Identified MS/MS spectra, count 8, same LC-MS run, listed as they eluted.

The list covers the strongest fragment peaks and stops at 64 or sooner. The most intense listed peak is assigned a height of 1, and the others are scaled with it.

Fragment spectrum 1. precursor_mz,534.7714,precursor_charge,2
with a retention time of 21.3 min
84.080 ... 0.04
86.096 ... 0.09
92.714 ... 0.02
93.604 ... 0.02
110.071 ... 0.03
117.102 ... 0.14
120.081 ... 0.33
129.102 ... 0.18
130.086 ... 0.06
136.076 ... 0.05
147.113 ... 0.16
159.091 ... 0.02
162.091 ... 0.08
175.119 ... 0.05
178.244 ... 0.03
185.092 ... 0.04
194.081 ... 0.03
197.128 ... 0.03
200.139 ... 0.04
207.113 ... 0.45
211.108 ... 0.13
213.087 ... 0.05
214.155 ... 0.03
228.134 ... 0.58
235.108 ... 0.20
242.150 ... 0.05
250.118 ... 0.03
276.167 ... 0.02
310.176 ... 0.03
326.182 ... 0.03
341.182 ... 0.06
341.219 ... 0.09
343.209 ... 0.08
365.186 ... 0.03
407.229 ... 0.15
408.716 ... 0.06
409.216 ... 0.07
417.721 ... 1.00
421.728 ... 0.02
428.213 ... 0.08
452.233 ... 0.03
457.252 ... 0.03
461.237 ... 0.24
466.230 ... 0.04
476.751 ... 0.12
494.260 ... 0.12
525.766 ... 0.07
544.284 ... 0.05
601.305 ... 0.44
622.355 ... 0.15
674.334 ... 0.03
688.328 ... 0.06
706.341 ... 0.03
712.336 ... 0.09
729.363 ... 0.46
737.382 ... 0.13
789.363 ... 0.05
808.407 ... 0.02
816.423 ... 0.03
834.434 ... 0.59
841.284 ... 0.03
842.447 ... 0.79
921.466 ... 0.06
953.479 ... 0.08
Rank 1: FSPDKSPYK - 99%
Explained intensity: 52%
Precursor neutral mass: 1067.528 Da
Peak assignments:
mz,ion
147.113,y1 +K
310.176,y2 +Y
407.229,y3 +P
494.260,y4 +S
622.355,y5 +K
737.382,y6 +D
834.434,y7 +P
417.721,y7++
921.466,y8 +S
461.237,y8++
235.108,b2 +FS
129.102,y1-H2O
130.086,y1-NH3
816.423,y7-H2O
408.716,y7-H2O++
452.233,y8-H2O++
207.113,a2
525.766,prec-H2O++
185.092,internal SP
213.087,internal PD
341.182,internal PDK
428.213,internal SPDK
688.328,internal PDKSPY
84.080,K-NH3 immonium
120.081,F immonium
136.076,Y immonium

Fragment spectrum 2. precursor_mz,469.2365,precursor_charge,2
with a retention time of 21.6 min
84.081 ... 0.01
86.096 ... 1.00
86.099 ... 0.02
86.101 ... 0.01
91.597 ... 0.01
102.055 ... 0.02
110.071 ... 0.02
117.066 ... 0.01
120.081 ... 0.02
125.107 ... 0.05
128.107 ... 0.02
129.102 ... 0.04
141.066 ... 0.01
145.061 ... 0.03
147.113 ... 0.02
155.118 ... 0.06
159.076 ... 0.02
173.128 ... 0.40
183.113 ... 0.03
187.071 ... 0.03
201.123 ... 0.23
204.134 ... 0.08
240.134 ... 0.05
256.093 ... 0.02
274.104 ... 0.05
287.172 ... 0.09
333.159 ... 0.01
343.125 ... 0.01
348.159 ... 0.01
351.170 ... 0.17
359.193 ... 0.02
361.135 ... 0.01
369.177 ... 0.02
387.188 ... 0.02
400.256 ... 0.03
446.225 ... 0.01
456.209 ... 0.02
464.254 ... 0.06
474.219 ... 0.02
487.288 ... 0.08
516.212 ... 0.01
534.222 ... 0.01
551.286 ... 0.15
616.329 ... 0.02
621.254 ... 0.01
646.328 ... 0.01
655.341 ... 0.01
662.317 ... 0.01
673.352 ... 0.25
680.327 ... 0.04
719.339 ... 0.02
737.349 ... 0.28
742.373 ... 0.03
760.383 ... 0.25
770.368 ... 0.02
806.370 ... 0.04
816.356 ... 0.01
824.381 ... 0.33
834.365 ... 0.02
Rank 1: LSGESLM[+15.9949]GK - 99%
Explained intensity: 92%
Taxon: Prevotella intermedia
Precursor neutral mass: 936.458 Da
Peak assignments:
mz,ion
147.113,y1 +K
204.134,y2 +G
351.170,y3 +M[+15.9949]
464.254,y4 +L
551.286,y5 +S
680.327,y6 +E
737.349,y7 +G
369.177,y7++
824.381,y8 +S
201.123,b2 +LS
387.188,b4 +GE
474.219,b5 +S
129.102,y1-H2O
287.172,y3-CH4SO
333.159,y3-H2O
400.256,y4-CH4SO
487.288,y5-CH4SO
616.329,y6-CH4SO
662.317,y6-H2O
673.352,y7-CH4SO
719.339,y7-H2O
760.383,y8-CH4SO
806.370,y8-H2O
183.113,b2-H2O
240.134,b3-H2O
456.209,b5-H2O
173.128,a2
359.193,a4
446.225,a5
117.066,internal SG-CO
145.061,internal SG
159.076,internal GE-CO
187.071,internal GE
256.093,internal SGE-H2O
274.104,internal SGE
348.159,internal SLM[+15.9949]
361.135,internal SGES
84.081,K-NH3 immonium
86.096,L/I immonium
102.055,E immonium

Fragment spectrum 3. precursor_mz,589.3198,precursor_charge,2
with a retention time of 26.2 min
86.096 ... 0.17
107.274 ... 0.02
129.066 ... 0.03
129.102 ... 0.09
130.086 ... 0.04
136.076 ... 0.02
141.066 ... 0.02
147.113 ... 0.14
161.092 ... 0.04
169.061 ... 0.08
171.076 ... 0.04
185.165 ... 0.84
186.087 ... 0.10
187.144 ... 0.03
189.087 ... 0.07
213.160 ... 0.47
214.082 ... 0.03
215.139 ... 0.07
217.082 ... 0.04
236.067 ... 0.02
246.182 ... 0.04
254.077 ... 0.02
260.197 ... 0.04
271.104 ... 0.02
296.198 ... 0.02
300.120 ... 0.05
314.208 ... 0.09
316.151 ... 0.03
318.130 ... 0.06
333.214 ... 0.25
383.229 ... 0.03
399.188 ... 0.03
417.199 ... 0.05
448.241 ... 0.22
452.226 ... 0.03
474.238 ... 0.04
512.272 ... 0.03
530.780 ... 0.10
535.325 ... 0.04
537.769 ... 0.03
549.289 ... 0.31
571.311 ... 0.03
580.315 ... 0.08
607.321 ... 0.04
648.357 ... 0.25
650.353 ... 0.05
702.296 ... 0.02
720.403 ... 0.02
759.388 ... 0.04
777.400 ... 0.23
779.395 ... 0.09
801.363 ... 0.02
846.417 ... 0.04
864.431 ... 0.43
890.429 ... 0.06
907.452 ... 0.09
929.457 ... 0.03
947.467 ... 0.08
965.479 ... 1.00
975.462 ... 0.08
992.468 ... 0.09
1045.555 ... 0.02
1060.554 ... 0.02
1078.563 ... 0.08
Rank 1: VITGMRRC[+57.0215]GK - 90%
Explained intensity: 56%
Precursor neutral mass: 1176.625 Da
Peak assignments:
mz,ion
147.113,y1 +K
864.431,y7
965.479,y8 +T
1078.563,y9 +I
213.160,b2 +VI
314.208,b3 +T
129.102,y1-H2O
130.086,y1-NH3
947.467,y8-H2O
474.238,y8-H2O++
1060.554,y9-H2O
530.780,y9-H2O++
296.198,b3-H2O
185.165,a2
580.315,prec-H2O++
187.144,internal IT-CO
215.139,internal IT
86.096,L/I immonium
Probable co-eluting peptide: GQSQEDFQLK, charge 2, m/z 590.29; its peaks: b2 186.087, y2 260.197, y4 535.325, y5 650.353, y6 779.395, y7 907.452

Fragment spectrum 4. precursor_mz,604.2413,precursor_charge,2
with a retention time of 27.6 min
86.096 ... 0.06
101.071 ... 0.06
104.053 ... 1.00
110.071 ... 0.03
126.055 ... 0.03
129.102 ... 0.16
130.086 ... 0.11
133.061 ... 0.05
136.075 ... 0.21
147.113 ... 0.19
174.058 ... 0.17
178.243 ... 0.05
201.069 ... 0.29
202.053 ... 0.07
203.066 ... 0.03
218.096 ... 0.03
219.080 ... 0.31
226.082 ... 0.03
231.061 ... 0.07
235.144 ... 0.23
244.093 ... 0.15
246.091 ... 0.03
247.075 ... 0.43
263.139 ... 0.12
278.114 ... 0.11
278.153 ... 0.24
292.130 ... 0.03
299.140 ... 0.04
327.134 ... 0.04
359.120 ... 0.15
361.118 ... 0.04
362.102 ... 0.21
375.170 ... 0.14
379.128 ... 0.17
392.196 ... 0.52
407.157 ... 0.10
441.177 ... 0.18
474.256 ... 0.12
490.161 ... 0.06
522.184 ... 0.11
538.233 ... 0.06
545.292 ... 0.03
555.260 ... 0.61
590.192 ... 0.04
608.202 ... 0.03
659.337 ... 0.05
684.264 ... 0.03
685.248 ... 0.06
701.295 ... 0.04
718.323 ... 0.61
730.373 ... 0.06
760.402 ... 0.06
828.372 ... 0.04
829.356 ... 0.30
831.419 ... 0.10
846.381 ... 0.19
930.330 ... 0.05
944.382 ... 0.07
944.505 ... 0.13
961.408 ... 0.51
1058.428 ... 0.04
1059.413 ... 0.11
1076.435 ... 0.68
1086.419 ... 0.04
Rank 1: MDDQYYNMK - 99%
Explained intensity: 79%
Taxon: Prevotella intermedia
Precursor neutral mass: 1206.468 Da
Peak assignments:
mz,ion
147.113,y1 +K
278.153,y2 +M
392.196,y3 +N
555.260,y4 +Y
718.323,y5 +Y
846.381,y6 +Q
961.408,y7 +D
1076.435,y8 +D
247.075,b2 +MD
362.102,b3 +D
490.161,b4 +Q
930.330,b7 +YYN
129.102,y1-H2O
130.086,y1-NH3
375.170,y3-NH3
538.233,y4-NH3
701.295,y5-NH3
829.356,y6-NH3
944.382,y7-NH3
1058.428,y8-H2O
1059.413,y8-NH3
219.080,a2
203.066,internal DD-CO
218.096,internal NM-CO
231.061,internal DD
244.093,internal DQ
246.091,internal NM
278.114,internal YN
292.130,internal QY
299.140,internal YY-CO
327.134,internal YY
359.120,internal DDQ
407.157,internal DQY
441.177,internal YYN
522.184,internal DDQY
101.071,Q immonium
104.053,M immonium
136.075,Y immonium
Probable co-eluting peptide: YVLTANAPETK, charge 2, m/z 603.82; its peaks: b2 263.139, y4 474.256, y5 545.292, y6 659.337, y7 730.373, y8 831.419, y9 944.505

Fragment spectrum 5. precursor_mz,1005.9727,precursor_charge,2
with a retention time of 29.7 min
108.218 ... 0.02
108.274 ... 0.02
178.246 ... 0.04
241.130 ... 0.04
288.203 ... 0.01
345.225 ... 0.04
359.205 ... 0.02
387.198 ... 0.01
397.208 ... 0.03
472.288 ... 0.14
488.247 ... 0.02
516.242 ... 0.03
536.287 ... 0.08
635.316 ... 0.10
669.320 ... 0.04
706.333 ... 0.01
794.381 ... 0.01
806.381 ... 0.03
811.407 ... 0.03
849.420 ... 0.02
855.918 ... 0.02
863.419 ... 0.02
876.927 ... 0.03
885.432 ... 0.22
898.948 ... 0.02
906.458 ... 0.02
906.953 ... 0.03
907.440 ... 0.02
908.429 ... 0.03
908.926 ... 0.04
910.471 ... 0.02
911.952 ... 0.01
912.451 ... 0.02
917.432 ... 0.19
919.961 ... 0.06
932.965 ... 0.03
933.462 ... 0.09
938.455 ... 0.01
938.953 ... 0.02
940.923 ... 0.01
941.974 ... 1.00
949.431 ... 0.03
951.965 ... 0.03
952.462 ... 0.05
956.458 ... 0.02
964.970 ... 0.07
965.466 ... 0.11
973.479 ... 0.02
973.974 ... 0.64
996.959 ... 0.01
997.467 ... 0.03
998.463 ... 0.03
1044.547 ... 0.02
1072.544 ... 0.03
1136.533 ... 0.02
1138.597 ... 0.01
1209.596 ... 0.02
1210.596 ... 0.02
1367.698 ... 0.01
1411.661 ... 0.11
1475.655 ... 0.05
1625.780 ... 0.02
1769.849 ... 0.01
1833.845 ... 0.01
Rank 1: TREEFM[+15.9949]NLVHSDTM[+15.9949]RI - 90%
Explained intensity: 34%
Taxon: Prevotella intermedia
Precursor neutral mass: 2009.931 Da
Peak assignments:
mz,ion
288.203,y2 +RI
536.287,y4 +TM[+15.9949]
387.198,b3 +TRE
516.242,b4 +E
1136.533,b9
1475.655,b12 +HSD
472.288,y4-CH4SO
811.407,y7-CH4SO
910.471,y8-CH4SO
956.458,y8-H2O
241.130,b2-NH3
973.479,b8-CH4SO
1072.544,b9-CH4SO
1209.596,b10-CH4SO
1411.661,b12-CH4SO
359.205,a3
488.247,a4
973.974,prec-CH4SO++
996.959,prec-H2O++
997.467,prec-NH3++
1210.596,b10-CH4SO 13C

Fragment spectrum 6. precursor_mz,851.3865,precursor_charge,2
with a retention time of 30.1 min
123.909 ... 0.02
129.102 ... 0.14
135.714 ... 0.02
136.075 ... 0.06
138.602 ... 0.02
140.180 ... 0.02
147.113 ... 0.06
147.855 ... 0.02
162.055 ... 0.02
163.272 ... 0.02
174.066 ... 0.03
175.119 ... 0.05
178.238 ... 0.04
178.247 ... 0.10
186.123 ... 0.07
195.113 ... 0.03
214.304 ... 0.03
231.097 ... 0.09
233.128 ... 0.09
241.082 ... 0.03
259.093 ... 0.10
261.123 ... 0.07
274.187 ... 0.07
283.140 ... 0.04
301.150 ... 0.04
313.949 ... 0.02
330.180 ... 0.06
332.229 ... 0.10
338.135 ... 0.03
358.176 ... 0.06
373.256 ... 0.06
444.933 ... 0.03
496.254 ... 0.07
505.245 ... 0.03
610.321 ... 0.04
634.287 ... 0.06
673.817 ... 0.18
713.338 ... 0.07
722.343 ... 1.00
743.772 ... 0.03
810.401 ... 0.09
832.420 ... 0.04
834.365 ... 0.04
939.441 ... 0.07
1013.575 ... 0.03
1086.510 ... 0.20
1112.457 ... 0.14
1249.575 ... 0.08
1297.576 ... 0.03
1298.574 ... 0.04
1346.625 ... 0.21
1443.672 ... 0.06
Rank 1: EEPPYFEAEYDGKK - 99%
Explained intensity: 74%
Precursor neutral mass: 1700.758 Da
Peak assignments:
mz,ion
147.113,y1 +K
332.229,y3 +GK
610.321,y5 +YD
810.401,y7 +AE
939.441,y8 +E
1086.510,y9 +F
1249.575,y10 +Y
1346.625,y11 +P
673.817,y11++
1443.672,y12 +P
722.343,y12++
259.093,b2 +EE
129.102,y1-H2O
713.338,y12-H2O++
241.082,b2-H2O
338.135,b3-H2O
231.097,a2
186.123,internal GK
195.113,internal PP
233.128,internal PY-CO
261.123,internal PY
301.150,internal DGK
358.176,internal PPY
505.245,internal PPYF
634.287,internal PPYFE
136.075,Y immonium

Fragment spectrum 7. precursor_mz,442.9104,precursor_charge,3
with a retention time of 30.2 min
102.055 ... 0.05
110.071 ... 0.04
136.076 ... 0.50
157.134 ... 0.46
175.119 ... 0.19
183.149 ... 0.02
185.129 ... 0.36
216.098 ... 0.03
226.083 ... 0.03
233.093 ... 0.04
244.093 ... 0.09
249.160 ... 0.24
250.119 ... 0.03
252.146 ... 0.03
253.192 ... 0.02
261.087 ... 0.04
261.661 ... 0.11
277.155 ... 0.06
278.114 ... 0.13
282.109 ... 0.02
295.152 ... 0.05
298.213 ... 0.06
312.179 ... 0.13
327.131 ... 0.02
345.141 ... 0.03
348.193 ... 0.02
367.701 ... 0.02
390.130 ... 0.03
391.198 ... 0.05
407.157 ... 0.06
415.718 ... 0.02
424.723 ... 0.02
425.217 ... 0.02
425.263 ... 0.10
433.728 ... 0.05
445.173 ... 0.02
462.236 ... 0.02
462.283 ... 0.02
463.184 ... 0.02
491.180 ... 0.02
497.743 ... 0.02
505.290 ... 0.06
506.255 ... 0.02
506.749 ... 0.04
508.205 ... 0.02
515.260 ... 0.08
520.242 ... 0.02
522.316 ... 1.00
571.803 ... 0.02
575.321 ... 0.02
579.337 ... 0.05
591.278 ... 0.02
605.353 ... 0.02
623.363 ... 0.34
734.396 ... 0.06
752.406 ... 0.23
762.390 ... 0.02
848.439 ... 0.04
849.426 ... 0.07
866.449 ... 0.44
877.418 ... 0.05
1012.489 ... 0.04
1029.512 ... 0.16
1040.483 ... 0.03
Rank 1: IALYNETPLHR - 99%
Explained intensity: 92%
Precursor neutral mass: 1325.709 Da
Peak assignments:
mz,ion
175.119,y1 +R
312.179,y2 +H
425.263,y3 +L
522.316,y4 +P
261.661,y4++
623.363,y5 +T
752.406,y6 +E
866.449,y7 +N
433.728,y7++
1029.512,y8 +Y
515.260,y8++
571.803,y9++ +L
185.129,b2 +IA
298.213,b3 +L
575.321,b5 +YN
295.152,y2-NH3
505.290,y4-NH3
605.353,y5-H2O
734.396,y6-H2O
367.701,y6-H2O++
848.439,y7-H2O
849.426,y7-NH3
424.723,y7-H2O++
425.217,y7-NH3++
1012.489,y8-NH3
506.255,y8-H2O++
506.749,y8-NH3++
157.134,a2
216.098,internal NE-CO
226.083,internal NE-H2O
244.093,internal NE
249.160,internal LY-CO
250.119,internal YN-CO
277.155,internal LY
278.114,internal YN
327.131,internal NET-H2O
345.141,internal NET
348.193,internal ALY
391.198,internal LYN
407.157,internal YNE
462.236,internal ALYN
508.205,internal YNET
520.242,internal LYNE
102.055,E immonium
110.071,H immonium
136.076,Y immonium

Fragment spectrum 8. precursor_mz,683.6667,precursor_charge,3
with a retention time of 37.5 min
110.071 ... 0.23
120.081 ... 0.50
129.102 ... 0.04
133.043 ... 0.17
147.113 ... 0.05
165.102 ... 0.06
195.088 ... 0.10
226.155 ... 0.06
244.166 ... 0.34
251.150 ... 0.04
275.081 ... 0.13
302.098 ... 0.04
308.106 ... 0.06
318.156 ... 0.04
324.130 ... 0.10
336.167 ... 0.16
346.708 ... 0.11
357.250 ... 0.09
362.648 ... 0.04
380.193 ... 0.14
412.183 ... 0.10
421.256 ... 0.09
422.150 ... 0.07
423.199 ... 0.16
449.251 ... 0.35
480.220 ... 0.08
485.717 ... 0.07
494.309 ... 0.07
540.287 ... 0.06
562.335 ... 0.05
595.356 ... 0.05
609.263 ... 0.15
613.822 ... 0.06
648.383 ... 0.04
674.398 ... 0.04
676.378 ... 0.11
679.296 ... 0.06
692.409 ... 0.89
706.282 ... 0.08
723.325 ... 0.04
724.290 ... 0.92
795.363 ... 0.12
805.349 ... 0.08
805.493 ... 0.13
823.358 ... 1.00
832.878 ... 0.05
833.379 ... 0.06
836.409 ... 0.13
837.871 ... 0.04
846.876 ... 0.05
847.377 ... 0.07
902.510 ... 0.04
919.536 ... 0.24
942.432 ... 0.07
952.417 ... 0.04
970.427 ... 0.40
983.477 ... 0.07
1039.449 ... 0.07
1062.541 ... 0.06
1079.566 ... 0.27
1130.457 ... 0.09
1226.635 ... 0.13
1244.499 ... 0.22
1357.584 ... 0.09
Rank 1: HGEVGEDVFC[+57.0215]NLPTHLPK - 99%
Explained intensity: 91%
Precursor neutral mass: 2047.978 Da
Peak assignments:
mz,ion
147.113,y1 +K
244.166,y2 +P
357.250,y3 +L
494.309,y4 +H
595.356,y5 +T
692.409,y6 +P
346.708,y6++
805.493,y7 +L
919.536,y8 +N
1079.566,y9 +C[+57.0215]
540.287,y9++
1226.635,y10 +F
613.822,y10++
195.088,b2 +HG
324.130,b3 +E
423.199,b4 +V
480.220,b5 +G
609.263,b6 +E
724.290,b7 +D
362.648,b7++
823.358,b8 +V
412.183,b8++
970.427,b9 +F
485.717,b9++
1130.457,b10 +C[+57.0215]
1244.499,b11 +N
1357.584,b12 +L
679.296,b12++
846.876,b15++ +PTH
129.102,y1-H2O
226.155,y2-H2O
674.398,y6-H2O
902.510,y8-NH3
1062.541,y9-NH3
706.282,b7-H2O
805.349,b8-H2O
952.417,b9-H2O
837.871,b15-H2O++
795.363,a8
942.432,a9
251.150,internal HL
275.081,internal C[+57.0215]N
302.098,internal GED
308.106,internal FC[+57.0215]
318.156,internal PTH-H2O
336.167,internal PTH
422.150,internal FC[+57.0215]N
449.251,internal LPTH
110.071,H immonium
120.081,F immonium
133.043,C(cam) immonium
847.377,b15++ 13C

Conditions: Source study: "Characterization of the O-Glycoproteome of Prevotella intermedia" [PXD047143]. The analysed material came from Prevotella intermedia ATCC 25611 = DSM 20706. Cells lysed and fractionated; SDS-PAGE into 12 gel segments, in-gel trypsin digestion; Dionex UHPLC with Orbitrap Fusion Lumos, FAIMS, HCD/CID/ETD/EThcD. Conditions of this sample: strain: ATCC 25611. Proteins were subjected to digestion with trypsin. The peptide ions were fragmented by HCD; the mass spectrometer was Orbitrap Fusion Lumos.